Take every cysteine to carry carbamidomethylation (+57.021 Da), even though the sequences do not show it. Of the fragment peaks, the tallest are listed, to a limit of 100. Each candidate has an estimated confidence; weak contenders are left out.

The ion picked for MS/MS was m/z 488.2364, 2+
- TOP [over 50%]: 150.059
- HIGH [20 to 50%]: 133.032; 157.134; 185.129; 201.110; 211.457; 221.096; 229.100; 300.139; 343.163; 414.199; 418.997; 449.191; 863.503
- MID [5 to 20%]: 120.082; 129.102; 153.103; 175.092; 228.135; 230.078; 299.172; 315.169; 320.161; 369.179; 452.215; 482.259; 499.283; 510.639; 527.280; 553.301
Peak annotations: 150.059: y1+, 221.096: y2+, 449.191: y4+, 185.129: b2+, 299.172: b3+, 414.199: b4+, 527.280: b5+, 157.134: a2+, 228.135: int(LN), 229.100: int(PM), 230.078: int(ND), 300.139: int(PMA), 343.163: int(LND)
Best hit: ALNDLPMAM
Conf.: 0.99
Chemical formula: C41H70N10O13S2
Bond coverage: 6 of 8
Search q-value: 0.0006
Neutral mass: 974.458 Da
Cleavage: one end was not made by the enzyme
Residues whose order the peaks leave open: A1-L2, P6-M7

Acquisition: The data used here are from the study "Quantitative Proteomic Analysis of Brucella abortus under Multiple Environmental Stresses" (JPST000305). Biological source: Brucella abortus. Sample conditions: strain: 104-M; material: cells. The protein sample was treated with trypsin for digestion. Spectra were acquired on Q Exactive.